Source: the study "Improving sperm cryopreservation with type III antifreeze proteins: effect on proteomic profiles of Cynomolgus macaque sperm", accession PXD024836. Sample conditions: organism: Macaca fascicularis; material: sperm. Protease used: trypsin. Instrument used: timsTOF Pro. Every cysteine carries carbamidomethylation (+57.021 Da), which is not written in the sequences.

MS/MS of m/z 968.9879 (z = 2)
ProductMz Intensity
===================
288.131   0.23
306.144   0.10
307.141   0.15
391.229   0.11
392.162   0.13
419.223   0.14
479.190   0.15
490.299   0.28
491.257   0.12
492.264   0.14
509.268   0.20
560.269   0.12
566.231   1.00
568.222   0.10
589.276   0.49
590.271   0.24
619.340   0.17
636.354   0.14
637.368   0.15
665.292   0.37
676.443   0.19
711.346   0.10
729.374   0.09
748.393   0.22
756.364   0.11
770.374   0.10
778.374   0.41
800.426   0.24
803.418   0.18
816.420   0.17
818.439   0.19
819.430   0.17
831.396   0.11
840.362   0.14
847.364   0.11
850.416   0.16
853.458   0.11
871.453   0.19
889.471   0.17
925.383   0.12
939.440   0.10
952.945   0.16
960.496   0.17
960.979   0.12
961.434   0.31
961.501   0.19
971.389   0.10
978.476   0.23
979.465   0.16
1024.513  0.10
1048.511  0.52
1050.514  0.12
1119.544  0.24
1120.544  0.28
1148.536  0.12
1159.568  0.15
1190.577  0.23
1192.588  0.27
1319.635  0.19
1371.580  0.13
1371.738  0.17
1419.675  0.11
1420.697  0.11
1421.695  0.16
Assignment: GTFLVTQAAAQALVSSGCR (0.99)
Mods: only the fixed ones
Molecular formula: C82H137N25O27S
Calculated monoisotopic mass: 1935.9836 Da
Mass error: -11.6 ppm
Intensity explained: 49%
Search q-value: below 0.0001
Stretches of unproven order: G1-F3, Q11-A12, G17-R19
What each peak is: 288.131 -> b3-H2O+; 306.144 -> b3+; 391.229 -> a4+; 392.162 -> y3+; 419.223 -> b4+; 479.190 -> y4+; 560.269 -> y11++; 566.231 -> y5+; 619.340 -> b6+; 665.292 -> y6+; 729.374 -> b7-H2O+; 778.374 -> y7+; 800.426 -> b8-H2O+; 816.420 -> y16++; 818.439 -> b8+; 831.396 -> y8-H2O+; 871.453 -> b9-H2O+; 889.471 -> b9+; 960.496 -> b10+; 961.501 -> b10+ 13C; 1048.511 -> y10+; 1119.544 -> y11+; 1120.544 -> y11+ 13C; 1190.577 -> y12+; 1371.738 -> b14+; 1419.675 -> y14+